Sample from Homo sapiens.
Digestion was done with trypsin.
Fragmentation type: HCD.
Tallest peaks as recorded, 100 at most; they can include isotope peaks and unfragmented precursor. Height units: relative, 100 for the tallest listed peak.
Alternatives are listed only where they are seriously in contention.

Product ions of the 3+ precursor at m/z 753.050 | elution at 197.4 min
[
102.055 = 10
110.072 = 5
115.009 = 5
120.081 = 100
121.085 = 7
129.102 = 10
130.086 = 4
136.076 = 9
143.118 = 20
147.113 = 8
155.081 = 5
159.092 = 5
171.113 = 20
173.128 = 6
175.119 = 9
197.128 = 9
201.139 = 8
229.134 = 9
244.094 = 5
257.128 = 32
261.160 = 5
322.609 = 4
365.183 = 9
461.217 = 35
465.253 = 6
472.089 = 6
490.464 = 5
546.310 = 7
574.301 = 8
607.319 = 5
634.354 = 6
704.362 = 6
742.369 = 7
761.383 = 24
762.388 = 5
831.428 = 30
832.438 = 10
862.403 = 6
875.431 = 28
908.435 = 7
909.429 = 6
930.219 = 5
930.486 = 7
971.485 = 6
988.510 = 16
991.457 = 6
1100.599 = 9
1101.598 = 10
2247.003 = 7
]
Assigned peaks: y1 = 147.11; y3 = 365.18; y5 = 607.32; y6 = 704.36; y7 = 761.38; y8 = 875.43; y9 = 988.51; y10 = 1101.60; b2 = 171.11; y1-H2O = 129.10; y1-NH3 = 130.09; y9-NH3 = 971.49; b10-NH3 = 991.46; a2 = 143.12; int(GP) = 155.08; int(NE) = 244.09; int(FL) = 261.16; immonium E = 102.06; immonium F = 120.08; immonium F isotope = 121.09; y7 isotope = 762.39
Best candidate: AVANETGAFFFLINGPEIMSK with an M+1 precursor, favoured or AVAN[Deamidated]ETGAFFFLINGPEIMSK, outside chance
Deamidation and a 13C precursor both add about 1 Da.
Protein match: Transitional endoplasmic reticulum ATPase (VCP, P55072); Residues: 257-277; Protein's organism: Homo sapiens